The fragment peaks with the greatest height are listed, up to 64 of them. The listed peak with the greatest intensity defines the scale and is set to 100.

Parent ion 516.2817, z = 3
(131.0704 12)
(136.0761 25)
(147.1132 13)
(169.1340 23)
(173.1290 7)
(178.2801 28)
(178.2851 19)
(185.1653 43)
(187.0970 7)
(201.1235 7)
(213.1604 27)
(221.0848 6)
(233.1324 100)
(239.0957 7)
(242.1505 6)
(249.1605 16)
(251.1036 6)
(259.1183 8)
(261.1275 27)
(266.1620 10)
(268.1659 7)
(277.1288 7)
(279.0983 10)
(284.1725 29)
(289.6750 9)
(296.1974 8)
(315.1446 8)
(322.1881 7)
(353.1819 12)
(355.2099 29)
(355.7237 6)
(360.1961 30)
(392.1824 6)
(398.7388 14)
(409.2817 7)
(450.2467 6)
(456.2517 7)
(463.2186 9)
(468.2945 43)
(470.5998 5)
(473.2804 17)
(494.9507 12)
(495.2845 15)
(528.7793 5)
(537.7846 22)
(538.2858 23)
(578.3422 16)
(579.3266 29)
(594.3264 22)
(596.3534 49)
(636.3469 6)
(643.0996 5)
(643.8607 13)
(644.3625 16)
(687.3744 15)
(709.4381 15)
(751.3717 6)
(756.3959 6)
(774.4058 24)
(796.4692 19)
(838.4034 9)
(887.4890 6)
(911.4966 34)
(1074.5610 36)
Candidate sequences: {"M[Oxidation]IVLYDSLQLAHK": "firm"}
Modified residues: oxidation on M1
Formula: C70H115N17O20S
Theoretical neutral mass: 1545.8225 Da
Error: +0.5 ppm
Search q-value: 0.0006
Measured neutral mass: 1545.823 Da
Order not fixed by the main ion series: M1-I2
Interpreted peaks: a(2) (233.1324) | y(5) (596.3534) | int. IV-CO (185.1653) | y(4) (468.2945) | y(9) (1074.5610) | y(8) (911.4966) | b(3) (360.1961) | y(2) (284.1725) | y(3) (355.2099) | y(5)-NH3 (579.3266) | b(2) (261.1275) | int. IV (213.1604) | immonium Y (136.0761) | b(7)-CH4SO (774.4058) | y(9)^2+ iso1 (538.2858) | y(9)^2+ (537.7846) | y(10)^2+ (594.3264) | y(7) (796.4692) | b(4) (473.2804) | y(11)^2+ iso1 (644.3625) | y(6) (709.4381) | prec-CH4SO^3+ iso1 (495.2845) | b(6)-CH4SO (687.3744) | y(7)^2+ (398.7388) | y(11)^2+ (643.8607) | y(1) (147.1132) | prec-CH4SO^3+ (494.9507) | int. YD (279.0983) | y(2)-H2O (266.1620) | b(7) (838.4034) | b(3)-CH4SO (296.1974) | y(8)^2+ (456.2517) | int. SL-CO (173.1290) | b(4)-CH4SO (409.2817) | int. SL (201.1235) | int. LAH (322.1881) | int. YD-CO (251.1036) | b(8)-CH4SO (887.4890) | int. QLAH (450.2467) | int. LYD (392.1824) | b(6) (751.3717) | b(5) (636.3469) | int. LQ (242.1505) | y(9)-H2O^2+ (528.7793)

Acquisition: Conditions of this sample: organism: Bacillus subtilis; material: purified RNA polymerase complex; genotype: RNAP from helD and rpoE (delta) deletion strain; treatment: HelD added; extract: SEC-enriched crosslinked peptides; fraction: SEC fraction 5. Proteins were proteolysed with trypsin. Tandem mass spectra were obtained on Orbitrap Fusion Lumos.